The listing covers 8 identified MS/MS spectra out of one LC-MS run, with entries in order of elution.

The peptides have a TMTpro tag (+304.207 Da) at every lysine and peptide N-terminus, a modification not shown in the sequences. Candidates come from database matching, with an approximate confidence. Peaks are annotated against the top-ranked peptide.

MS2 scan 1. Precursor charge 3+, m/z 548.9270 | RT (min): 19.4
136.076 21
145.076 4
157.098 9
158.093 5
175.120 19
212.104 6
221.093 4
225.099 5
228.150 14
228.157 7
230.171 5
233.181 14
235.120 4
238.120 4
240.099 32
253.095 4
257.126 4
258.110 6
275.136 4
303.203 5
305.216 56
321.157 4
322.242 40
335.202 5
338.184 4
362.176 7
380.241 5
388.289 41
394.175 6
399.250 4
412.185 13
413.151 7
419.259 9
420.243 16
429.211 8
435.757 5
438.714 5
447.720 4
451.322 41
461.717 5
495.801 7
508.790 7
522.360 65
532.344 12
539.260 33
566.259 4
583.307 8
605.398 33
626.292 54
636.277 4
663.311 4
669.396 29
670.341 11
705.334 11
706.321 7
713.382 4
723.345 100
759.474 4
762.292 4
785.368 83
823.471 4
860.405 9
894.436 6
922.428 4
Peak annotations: 175.12 (y1) | 338.18 (y2) | 539.26 (y5) | 626.29 (y6) | 723.35 (y7) | 362.18 (y7(2+)) | 860.41 (y8) | 420.24 (b1) | 583.31 (b2) | 670.34 (b3) | 785.37 (b4) | 922.43 (b5) | 461.72 (b5(2+)) | 158.09 (y1-17) | 321.16 (y2-17) | 705.33 (y7-18) | 706.32 (y7-17) | 894.44 (a5) | 225.10 (internal DH-28) | 235.12 (internal HP) | 253.10 (internal DH) | 136.08 (imm Y) | 305.22 (tag ion)
Putative IDs: {"DYSDHPSGGSYR": "99%"}
Neutral mass: 1643.759 Da

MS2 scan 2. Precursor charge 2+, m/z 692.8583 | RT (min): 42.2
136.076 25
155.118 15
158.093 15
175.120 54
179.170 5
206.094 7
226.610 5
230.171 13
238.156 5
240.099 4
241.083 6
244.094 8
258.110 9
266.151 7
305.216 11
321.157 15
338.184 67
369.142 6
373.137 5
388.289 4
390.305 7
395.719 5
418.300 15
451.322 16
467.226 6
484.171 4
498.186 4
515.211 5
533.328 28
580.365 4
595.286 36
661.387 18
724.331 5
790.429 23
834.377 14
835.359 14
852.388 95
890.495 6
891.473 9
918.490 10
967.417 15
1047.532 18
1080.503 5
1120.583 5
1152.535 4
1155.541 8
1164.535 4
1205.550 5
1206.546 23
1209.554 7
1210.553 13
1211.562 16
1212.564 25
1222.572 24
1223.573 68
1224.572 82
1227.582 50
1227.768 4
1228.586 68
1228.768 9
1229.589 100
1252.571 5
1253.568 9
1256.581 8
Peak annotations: 175.12 (y1) | 338.18 (y2) | 467.23 (y3) | 595.29 (y4) | 724.33 (y5) | 852.39 (y6) | 967.42 (y7) | 418.30 (b1) | 533.33 (b2) | 661.39 (b3) | 790.43 (b4) | 918.49 (b5) | 1047.53 (b6) | 158.09 (y1-17) | 321.16 (y2-17) | 834.38 (y6-18) | 835.36 (y6-17) | 390.31 (a1) | 890.50 (a5) | 240.10 (internal QE-18) | 244.09 (internal DQ) | 258.11 (internal QE) | 373.14 (internal DQE) | 515.21 (internal QEQE) | 136.08 (imm Y) | 305.22 (tag ion)
Putative IDs: {"LDQEQEYR": "99%"}
Neutral mass: 1383.702 Da

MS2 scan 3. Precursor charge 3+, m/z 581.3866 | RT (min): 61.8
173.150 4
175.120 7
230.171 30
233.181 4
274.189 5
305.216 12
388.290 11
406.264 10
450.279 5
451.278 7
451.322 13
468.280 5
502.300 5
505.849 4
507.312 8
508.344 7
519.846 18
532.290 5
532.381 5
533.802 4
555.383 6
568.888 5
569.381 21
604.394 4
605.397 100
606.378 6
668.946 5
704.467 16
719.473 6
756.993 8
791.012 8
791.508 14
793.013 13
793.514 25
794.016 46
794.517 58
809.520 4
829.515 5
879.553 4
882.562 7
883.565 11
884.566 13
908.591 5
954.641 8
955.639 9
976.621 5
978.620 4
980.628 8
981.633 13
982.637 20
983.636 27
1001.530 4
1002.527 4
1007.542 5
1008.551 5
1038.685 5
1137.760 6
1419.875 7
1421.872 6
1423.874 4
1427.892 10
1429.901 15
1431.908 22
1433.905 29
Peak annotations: 451.32 (y1) | 508.34 (y2) | 605.40 (y3) | 704.47 (y4) | 568.89 (y5(2+)) | 668.95 (y7(2+)) | 406.26 (b1) | 507.31 (b2) | 606.38 (b3) | 1038.69 (b4) | 519.85 (b4(2+)) | 1137.76 (b5) | 569.38 (b5(2+)) | 305.22 (tag ion)
Putative IDs: {"TTVKVPGK": "99%"}
Neutral mass: 1741.138 Da

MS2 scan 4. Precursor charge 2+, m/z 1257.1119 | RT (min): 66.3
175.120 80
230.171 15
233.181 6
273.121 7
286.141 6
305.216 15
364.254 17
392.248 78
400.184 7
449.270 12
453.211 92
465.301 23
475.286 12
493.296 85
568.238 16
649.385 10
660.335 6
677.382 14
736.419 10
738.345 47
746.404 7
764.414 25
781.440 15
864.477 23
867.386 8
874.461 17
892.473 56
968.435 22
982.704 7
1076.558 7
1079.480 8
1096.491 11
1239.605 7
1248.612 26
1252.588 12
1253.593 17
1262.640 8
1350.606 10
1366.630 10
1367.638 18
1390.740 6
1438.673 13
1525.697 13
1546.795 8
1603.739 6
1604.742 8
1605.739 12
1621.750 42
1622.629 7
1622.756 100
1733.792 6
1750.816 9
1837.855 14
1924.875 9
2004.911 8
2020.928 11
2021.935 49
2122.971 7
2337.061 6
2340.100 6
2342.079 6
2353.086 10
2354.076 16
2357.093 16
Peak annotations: 175.12 (y1) | 453.21 (y3) | 568.24 (y4) | 738.35 (y6) | 867.39 (y7) | 968.44 (y8) | 1096.49 (y9) | 1252.59 (y11) | 1366.63 (y12) | 1621.75 (y15) | 2020.93 (y19) | 392.25 (b1) | 493.30 (b2) | 677.38 (b4) | 764.41 (b5) | 892.47 (b6) | 1076.56 (b8) | 273.12 (y2-17) | 1603.74 (y15-18) | 475.29 (b2-18) | 746.40 (b5-18) | 874.46 (b6-18) | 364.25 (a1) | 465.30 (a2) | 649.39 (a4) | 736.42 (a5) | 864.48 (a6) | 286.14 (internal TPS) | 400.18 (internal PSSQ) | 305.22 (tag ion) | 1253.59 (y11 M+1) | 1604.74 (y15-18 M+1) | 1605.74 (y15-18 M+2)
Putative IDs: {"STPSSQPSANGVQTEGLDYDR": "99%"}
Neutral mass: 2512.209 Da

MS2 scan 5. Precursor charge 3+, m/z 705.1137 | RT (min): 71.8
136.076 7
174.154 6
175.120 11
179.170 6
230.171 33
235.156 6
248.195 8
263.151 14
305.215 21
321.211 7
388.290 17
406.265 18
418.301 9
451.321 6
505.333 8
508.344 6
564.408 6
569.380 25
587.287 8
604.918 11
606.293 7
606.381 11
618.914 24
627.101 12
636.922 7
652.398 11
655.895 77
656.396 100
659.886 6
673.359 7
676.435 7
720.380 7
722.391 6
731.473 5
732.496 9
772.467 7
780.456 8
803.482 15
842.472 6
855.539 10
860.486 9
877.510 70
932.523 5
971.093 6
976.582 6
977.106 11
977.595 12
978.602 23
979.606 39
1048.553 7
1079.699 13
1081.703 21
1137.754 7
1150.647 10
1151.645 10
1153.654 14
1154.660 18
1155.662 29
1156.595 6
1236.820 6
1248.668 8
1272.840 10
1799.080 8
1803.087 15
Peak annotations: 652.40 (y3) | 780.46 (y4) | 877.51 (y5) | 976.58 (y6) | 406.27 (b1) | 505.33 (b2) | 606.38 (b3) | 1137.75 (b5) | 569.38 (b5(2+)) | 1236.82 (b6) | 618.91 (b6(2+)) | 731.47 (b8(2+)) | 860.49 (y5-17) | 732.50 (internal VTVK) | 772.47 (internal PQKN) | 305.22 (tag ion)
Putative IDs: {"TVTVKVPQKNS": "99%"}
Neutral mass: 2112.319 Da

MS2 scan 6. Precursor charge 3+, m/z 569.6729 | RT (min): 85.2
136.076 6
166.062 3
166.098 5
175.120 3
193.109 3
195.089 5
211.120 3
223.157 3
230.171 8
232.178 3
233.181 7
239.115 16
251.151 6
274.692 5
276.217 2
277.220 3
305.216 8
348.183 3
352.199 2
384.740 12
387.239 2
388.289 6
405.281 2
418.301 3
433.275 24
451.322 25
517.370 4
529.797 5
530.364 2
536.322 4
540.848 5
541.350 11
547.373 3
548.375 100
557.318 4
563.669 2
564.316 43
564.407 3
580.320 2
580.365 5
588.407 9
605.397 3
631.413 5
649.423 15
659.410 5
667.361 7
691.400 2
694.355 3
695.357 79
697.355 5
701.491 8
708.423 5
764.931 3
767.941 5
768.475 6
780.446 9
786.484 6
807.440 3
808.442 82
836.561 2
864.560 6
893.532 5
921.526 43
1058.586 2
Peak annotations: 451.32 (y1) | 548.38 (y2) | 274.69 (y2(2+)) | 649.42 (y3) | 786.48 (y4) | 433.28 (b1) | 564.32 (b2) | 695.36 (b3) | 808.44 (b4) | 921.53 (b5) | 1058.59 (b6) | 529.80 (b6(2+)) | 580.32 (b7(2+)) | 530.36 (y2-18) | 631.41 (y3-18) | 768.48 (y4-18) | 384.74 (y4-18(2+)) | 405.28 (a1) | 536.32 (a2) | 667.36 (a3) | 780.45 (a4) | 893.53 (a5) | 563.67 (p-18(3+)) | 211.12 (internal HT-28) | 223.16 (internal IH-28) | 239.12 (internal HT) | 251.15 (internal IH) | 352.20 (internal IHT) | 305.22 (tag ion)
Putative IDs: {"QMMLIHTPK": "99%"}
Neutral mass: 1705.997 Da

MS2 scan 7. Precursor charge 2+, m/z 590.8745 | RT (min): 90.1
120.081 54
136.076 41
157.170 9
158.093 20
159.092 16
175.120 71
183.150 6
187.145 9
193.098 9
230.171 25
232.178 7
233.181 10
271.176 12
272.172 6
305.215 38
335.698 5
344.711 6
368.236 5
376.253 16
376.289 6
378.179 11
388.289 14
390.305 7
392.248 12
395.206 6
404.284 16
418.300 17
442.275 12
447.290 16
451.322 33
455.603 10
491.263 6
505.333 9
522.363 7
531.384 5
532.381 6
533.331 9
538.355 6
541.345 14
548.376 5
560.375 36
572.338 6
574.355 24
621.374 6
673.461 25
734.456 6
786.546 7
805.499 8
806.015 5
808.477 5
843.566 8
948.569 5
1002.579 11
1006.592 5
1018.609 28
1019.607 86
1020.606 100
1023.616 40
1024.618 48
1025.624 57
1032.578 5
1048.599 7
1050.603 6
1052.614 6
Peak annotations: 175.12 (y1) | 395.21 (y3) | 621.37 (y5) | 734.46 (y6) | 805.50 (y7) | 376.25 (b1) | 447.29 (b2) | 560.38 (b3) | 673.46 (b4) | 786.55 (b5) | 843.57 (b6) | 158.09 (y1-17) | 378.18 (y3-17) | 491.26 (y4-17) | 532.38 (a3) | 136.08 (imm Y) | 305.22 (tag ion)
Putative IDs: {"AAIILGYR": "99%"}
Neutral mass: 1179.734 Da

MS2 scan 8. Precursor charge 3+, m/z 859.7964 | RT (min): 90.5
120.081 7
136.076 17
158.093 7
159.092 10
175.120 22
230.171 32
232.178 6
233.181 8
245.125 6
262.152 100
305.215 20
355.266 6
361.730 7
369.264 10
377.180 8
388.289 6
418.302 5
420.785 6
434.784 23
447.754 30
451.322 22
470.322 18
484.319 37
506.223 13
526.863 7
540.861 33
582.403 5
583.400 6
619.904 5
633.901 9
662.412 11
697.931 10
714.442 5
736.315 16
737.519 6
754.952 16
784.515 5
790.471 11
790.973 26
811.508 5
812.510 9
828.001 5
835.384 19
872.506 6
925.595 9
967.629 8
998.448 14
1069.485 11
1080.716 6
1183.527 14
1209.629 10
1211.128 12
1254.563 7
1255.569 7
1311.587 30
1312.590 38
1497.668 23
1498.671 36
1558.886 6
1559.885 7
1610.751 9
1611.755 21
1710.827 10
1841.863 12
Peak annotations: 175.12 (y1) | 262.15 (y2) | 377.18 (y3) | 506.22 (y4) | 736.32 (y6) | 835.38 (y7) | 998.45 (y8) | 1069.49 (y9) | 1183.53 (y10) | 1254.56 (y11) | 1311.59 (y12) | 1497.67 (y13) | 1610.75 (y14) | 737.52 (b1) | 369.26 (b1(2+)) | 434.78 (b2(2+)) | 967.63 (b3) | 484.32 (b3(2+)) | 1080.72 (b4) | 540.86 (b4(2+)) | 633.90 (b5(2+)) | 662.41 (b6(2+)) | 697.93 (b7(2+)) | 754.95 (b8(2+)) | 790.47 (b9(2+)) | 158.09 (y1-17) | 245.13 (y2-17) | 136.08 (imm Y) | 159.09 (imm W) | 305.22 (tag ion) | 1255.57 (y11 M+1) | 1312.59 (y12 M+1) | 1498.67 (y13 M+1)
Putative IDs: {"KMVIWGANAYVTEEDSR": "99%"}
Neutral mass: 2576.367 Da

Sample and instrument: The sample derives from Mus musculus. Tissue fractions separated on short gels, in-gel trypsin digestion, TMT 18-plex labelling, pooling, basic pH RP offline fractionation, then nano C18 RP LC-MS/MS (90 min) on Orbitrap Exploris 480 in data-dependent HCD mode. Sample conditions: run type: fraction series; material: cerebellum; fraction: 30. Protease: trypsin. Note that the data were acquired on Orbitrap Exploris 480 with HCD fragmentation.